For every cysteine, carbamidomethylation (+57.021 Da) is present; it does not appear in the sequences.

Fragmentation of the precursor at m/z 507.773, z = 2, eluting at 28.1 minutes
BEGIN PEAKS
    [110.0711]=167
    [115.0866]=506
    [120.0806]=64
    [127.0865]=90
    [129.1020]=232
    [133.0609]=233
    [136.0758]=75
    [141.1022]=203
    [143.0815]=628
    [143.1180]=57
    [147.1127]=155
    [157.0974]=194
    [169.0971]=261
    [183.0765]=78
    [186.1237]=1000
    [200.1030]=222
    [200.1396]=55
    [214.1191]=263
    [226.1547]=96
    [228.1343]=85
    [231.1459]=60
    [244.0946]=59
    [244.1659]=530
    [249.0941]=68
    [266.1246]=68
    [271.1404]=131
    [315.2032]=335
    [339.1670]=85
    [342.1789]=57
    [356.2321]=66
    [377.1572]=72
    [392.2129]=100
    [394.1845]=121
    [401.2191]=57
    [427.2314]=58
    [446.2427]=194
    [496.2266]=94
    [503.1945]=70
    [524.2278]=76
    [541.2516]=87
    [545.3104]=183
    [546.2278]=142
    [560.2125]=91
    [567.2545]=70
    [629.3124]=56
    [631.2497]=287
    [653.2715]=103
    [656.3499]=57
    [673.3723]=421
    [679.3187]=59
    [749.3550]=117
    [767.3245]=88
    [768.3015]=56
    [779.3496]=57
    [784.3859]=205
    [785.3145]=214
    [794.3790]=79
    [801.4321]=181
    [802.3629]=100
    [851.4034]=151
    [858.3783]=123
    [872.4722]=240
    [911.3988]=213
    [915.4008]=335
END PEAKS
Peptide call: AAAQQVMAPK
Assignment confidence: 0.99
PTMs: none
Calculated mass: 1013.5328 Da
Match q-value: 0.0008
Precursor neutral mass: 1013.531 Da
What each peak is:
BEGIN PEAKS
    [110.0711]=167 "none"
    [115.0866]=506 "a2"
    [120.0806]=64 "none"
    [127.0865]=90 "none"
    [129.1020]=232 "y1-H2O"
    [133.0609]=233 "none"
    [136.0758]=75 "none"
    [141.1022]=203 "int AP-CO"
    [143.0815]=628 "b2"
    [143.1180]=57 "none"
    [147.1127]=155 "y1"
    [157.0974]=194 "none"
    [169.0971]=261 "int AP"
    [183.0765]=78 "none"
    [186.1237]=1000 "a3"
    [200.1030]=222 "int AQ"
    [200.1396]=55 "int QV-CO"
    [214.1191]=263 "b3"
    [226.1547]=96 "y2-H2O"
    [228.1343]=85 "int QV"
    [231.1459]=60 "none"
    [244.0946]=59 "none"
    [244.1659]=530 "y2"
    [249.0941]=68 "none"
    [266.1246]=68 "none"
    [271.1404]=131 "int AAQ"
    [315.2032]=335 "y3"
    [339.1670]=85 "none"
    [342.1789]=57 "b4"
    [356.2321]=66 "none"
    [377.1572]=72 "none"
    [392.2129]=100 "none"
    [394.1845]=121 "none"
    [401.2191]=57 "y7 2+"
    [427.2314]=58 "int AQQV"
    [446.2427]=194 "y4"
    [496.2266]=94 "none"
    [503.1945]=70 "none"
    [524.2278]=76 "none"
    [541.2516]=87 "none"
    [545.3104]=183 "y5"
    [546.2278]=142 "none"
    [560.2125]=91 "none"
    [567.2545]=70 "none"
    [629.3124]=56 "none"
    [631.2497]=287 "none"
    [653.2715]=103 "none"
    [656.3499]=57 "y6-NH3"
    [673.3723]=421 "y6"
    [679.3187]=59 "none"
    [749.3550]=117 "none"
    [767.3245]=88 "none"
    [768.3015]=56 "none"
    [779.3496]=57 "none"
    [784.3859]=205 "none"
    [785.3145]=214 "none"
    [794.3790]=79 "none"
    [801.4321]=181 "y7"
    [802.3629]=100 "none"
    [851.4034]=151 "b9-NH3"
    [858.3783]=123 "none"
    [872.4722]=240 "y8"
    [911.3988]=213 "none"
    [915.4008]=335 "none"
END PEAKS

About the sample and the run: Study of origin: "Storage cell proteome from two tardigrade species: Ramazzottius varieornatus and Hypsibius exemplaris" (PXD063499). Species listed for the study: Ramazzottius varieornatus and Hypsibius exemplaris. Experimental condition: material: storage cells; treatment: starved 48 h. enzyme=trypsin. Acquired on Orbitrap Exploris 480 with HCD.